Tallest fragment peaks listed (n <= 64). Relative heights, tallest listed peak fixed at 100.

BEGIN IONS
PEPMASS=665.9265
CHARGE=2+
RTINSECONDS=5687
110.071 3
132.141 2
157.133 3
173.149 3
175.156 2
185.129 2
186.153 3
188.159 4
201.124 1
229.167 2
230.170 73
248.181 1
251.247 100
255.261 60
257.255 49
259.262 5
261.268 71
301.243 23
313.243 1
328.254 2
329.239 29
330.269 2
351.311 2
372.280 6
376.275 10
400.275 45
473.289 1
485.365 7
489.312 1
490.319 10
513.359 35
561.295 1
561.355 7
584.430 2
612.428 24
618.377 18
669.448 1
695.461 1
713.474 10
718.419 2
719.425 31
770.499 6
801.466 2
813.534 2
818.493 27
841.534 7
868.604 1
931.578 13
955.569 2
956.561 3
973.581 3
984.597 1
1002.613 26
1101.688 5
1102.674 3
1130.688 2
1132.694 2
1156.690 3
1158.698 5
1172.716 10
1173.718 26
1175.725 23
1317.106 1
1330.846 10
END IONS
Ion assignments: 157.133: internal AI-CO; 185.129: internal AI; 201.124: internal VT; 230.170: whole tag; 301.243: a1; 329.239: b1; 372.280: a2; 376.275: y1; 400.275: b2; 473.289: y2-NH3; 485.365: a3; 490.319: y2; 513.359: b3; 561.355: y3; 584.430: a4; 612.428: b4; 618.377: y4; 695.461: b5-H2O; 713.474: b5; 719.425: y5; 770.499: b6; 801.466: y6-NH3; 813.534: a7; 818.493: y6; 841.534: b7; 931.578: y7; 955.569: b8; 984.597: y8-H2O; 1002.613: y8; 1330.846: parent
Likeliest peptide: (tmt)-VAIVTGANK(tmt)
Match confidence: 0.99
PTMs: a TMT 6/10/11-plex tag on the N-terminus and a TMT 6/10/11-plex tag on K9 | Error: -0.1 ppm | Intensity explained: 52% | Measured neutral mass: 1329.838 Da | Stretches of unproven order: none

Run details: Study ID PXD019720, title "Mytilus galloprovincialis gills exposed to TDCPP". The biological source of the sample is Mytilus galloprovincialis. Sample details: run type: fraction series; material: gills; mixed conditions: control, solvent control (acetone) and TDCPP 10 µg/L at 7 and 28 days; extract: high pH reversed-phase peptide fraction; fraction: fraction 7. The digestion used trypsin. Mass spectrometer: LTQ Orbitrap Elite.